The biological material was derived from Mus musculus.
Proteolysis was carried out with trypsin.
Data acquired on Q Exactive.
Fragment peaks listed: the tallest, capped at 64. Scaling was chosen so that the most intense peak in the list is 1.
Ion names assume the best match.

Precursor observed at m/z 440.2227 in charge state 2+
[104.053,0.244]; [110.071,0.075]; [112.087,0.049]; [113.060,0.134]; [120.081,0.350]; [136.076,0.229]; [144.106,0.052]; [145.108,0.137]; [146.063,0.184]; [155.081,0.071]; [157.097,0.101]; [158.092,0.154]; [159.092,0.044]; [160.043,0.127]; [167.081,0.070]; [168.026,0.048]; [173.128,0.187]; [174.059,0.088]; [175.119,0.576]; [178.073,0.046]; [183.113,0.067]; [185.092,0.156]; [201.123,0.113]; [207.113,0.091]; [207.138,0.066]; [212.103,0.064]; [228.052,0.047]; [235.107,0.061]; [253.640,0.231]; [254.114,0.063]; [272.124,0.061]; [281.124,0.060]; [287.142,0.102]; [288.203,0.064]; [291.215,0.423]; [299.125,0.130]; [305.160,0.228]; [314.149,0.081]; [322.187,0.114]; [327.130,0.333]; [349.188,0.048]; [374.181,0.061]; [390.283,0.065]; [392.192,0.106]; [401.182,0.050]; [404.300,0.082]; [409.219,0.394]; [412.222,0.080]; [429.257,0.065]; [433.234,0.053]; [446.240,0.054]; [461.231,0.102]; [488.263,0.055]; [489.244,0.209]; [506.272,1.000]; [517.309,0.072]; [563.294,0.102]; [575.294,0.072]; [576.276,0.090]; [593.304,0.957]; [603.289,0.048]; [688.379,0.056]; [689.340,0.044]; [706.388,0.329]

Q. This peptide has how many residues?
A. Peptide length = 7 residues.

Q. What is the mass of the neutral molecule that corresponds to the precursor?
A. The calculation (m/z − 1.00728) × 2 returns 878.431 Da.

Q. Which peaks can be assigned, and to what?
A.
| m/z | ion |
|---|---|
| 104.053 | imm(M) |
| 112.087 | imm(R-NH3) |
| 120.081 | imm(F) |
| 146.063 | a1+ |
| 157.097 | int. SP-CO |
| 158.092 | y1-NH3+ |
| 167.081 | int. SP-H2O |
| 173.128 | int. IS-CO |
| 174.059 | b1+ |
| 175.119 | y1+ |
| 183.113 | int. IS-H2O |
| 185.092 | int. SP |
| 201.123 | int. IS |
| 207.113 | int. SF-CO |
| 235.107 | int. SF |
| 253.640 | y4++ |
| 254.114 | int. SPS-H2O |
| 272.124 | int. SPS |
| 287.142 | b2+ |
| 305.160 | y2-NH3+ |
| 322.187 | y2+ |
| 392.192 | y3-NH3+ |
| 409.219 | y3+ |
| 488.263 | y4-H2O+ |
| 489.244 | y4-NH3+ |
| 506.272 | y4+ |
| 575.294 | y5-H2O+ |
| 576.276 | y5-NH3+ |
| 593.304 | y5+ |
| 688.379 | y6-H2O+ |
| 706.388 | y6+ |

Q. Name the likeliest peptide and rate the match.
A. (ac)-MISPSFR (0.98)

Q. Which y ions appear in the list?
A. y1, y2, y3, y4, y5 and y6.

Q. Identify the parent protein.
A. Dehydrogenase/reductase SDR family member 7B (Dhrs7b, Q99J47), residues 1 to 7 (shared; other genes: 1).

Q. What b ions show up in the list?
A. b1 and b2.

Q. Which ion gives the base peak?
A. mz=506.272; ion=y4+; description=the last 4 residues (PSFR), charge 1+